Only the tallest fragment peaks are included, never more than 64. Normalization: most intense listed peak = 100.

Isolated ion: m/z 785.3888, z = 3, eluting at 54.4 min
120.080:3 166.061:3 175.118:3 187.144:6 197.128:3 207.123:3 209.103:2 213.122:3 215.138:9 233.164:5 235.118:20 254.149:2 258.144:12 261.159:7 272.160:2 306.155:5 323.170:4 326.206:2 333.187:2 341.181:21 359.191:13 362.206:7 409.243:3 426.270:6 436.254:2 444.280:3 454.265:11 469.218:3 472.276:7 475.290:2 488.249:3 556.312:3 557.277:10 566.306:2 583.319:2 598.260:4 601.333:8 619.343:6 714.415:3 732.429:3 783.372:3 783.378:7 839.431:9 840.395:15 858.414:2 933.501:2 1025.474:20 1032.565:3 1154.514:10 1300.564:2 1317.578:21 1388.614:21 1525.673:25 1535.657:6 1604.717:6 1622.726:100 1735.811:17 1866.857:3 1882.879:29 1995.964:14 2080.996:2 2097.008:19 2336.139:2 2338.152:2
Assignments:
Imm-F: 120.08
y1: 175.12
internal-LT-CO: 187.14
internal-LT-H2O: 197.13
internal-PH-CO: 207.12
internal-HA: 209.10
internal-LT: 215.14
internal-LF-CO: 233.16
internal-PH: 235.12
internal-GLT-H2O: 254.15
b3: 258.14
internal-LF: 261.16
internal-GLT: 272.16
internal-PHA: 306.16
y3: 333.19
b4-H2O: 341.18
b4: 359.19
internal-TLF: 362.21
a5: 444.28
b5-H2O: 454.27
internal-PHAY: 469.22
b5: 472.28
internal-LTLF: 475.29
y5: 557.28
internal-PHAYE: 598.26
b6-H2O: 601.33
b6: 619.34
b7-H2O: 714.42
b7: 732.43
y7: 783.37
y8: 840.40
y10: 1025.47
y11: 1154.51
y12: 1317.58
y13: 1388.61
y14: 1525.67
y15-H2O: 1604.72
y15: 1622.73
y16: 1735.81
y17: 1882.88
y18: 1995.96
y19: 2097.01
Rank 1: SGLTLFLPHAYEGQGPEHSSAR
Confidence: very strong
Other candidates: none close
Mods: none | Theoretical neutral mass: 2353.1451 Da | Precursor mass error: -0.2 ppm | Share of listed intensity explained: 87% | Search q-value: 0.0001 | Neutral mass: 2353.145 Da | Order taken from the database: S1-L3, G13-Q14, P16-E17, H18-S19, S20-A21

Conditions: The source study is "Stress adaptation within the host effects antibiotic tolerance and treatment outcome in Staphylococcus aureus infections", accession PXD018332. Biological source: Staphylococcus aureus. Protease used: trypsin. Measurements were performed with Q Exactive as the instrument.